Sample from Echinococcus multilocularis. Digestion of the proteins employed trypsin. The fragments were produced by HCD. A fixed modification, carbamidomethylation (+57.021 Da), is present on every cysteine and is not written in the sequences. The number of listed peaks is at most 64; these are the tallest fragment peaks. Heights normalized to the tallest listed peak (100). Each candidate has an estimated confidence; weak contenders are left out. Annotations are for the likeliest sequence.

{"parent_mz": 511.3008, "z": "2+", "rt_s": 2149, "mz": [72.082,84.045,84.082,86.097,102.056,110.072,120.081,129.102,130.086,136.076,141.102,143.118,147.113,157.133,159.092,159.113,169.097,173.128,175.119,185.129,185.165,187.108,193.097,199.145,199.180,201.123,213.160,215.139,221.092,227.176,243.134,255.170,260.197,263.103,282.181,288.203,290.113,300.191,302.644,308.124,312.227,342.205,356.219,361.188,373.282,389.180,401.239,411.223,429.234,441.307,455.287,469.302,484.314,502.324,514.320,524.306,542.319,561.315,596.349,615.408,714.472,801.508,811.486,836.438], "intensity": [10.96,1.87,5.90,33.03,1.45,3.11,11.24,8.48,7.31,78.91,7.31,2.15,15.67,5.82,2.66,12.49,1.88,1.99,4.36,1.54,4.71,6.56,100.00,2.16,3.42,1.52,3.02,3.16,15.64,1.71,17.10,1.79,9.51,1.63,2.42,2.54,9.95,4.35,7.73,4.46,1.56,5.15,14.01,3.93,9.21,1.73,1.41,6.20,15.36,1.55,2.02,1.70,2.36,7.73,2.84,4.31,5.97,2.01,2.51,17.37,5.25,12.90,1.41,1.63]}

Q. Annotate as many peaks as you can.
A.
* 147.113 = y1 +K
* 260.197 = y2 +I
* 373.282 = y3 +L
* 502.324 = y4 +E
* 615.408 = y5 +I
* 714.472 = y6 +V
* 801.508 = y7 +S
* 221.092 = b2 +GY
* 308.124 = b3 +S
* 129.102 = y1-H2O
* 130.086 = y1-NH3
* 484.314 = y4-H2O
* 290.113 = b3-H2O
* 389.180 = b4-H2O
* 193.097 = a2
* 159.113 = internal-SV-CO
* 169.097 = internal-SV-H2O
* 185.165 = internal-VI-CO
* 187.108 = internal-SV
* 199.180 = internal-LI-CO
* 213.160 = internal-VI
* 215.139 = internal-IE-CO
* 227.176 = internal-LI
* 243.134 = internal-IE
* 282.181 = internal-SVI-H2O
* 300.191 = internal-SVI
* 342.205 = internal-VIE
* 356.219 = internal-IEL
* 429.234 = internal-SVIE
* 455.287 = internal-VIEL
* 469.302 = internal-IELI
* 72.082 = imm V
* 84.045 = imm E-H2O
* 84.082 = imm K-NH3
* 86.097 = imm L/I
* 102.056 = imm E
* 136.076 = imm Y

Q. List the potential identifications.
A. {"GYSVIELIK": "confident, 99%"}

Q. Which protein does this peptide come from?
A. UDP-glucose 4-epimerase (EmuJ_000984800, A0A068YIL7), residues 273 to 281.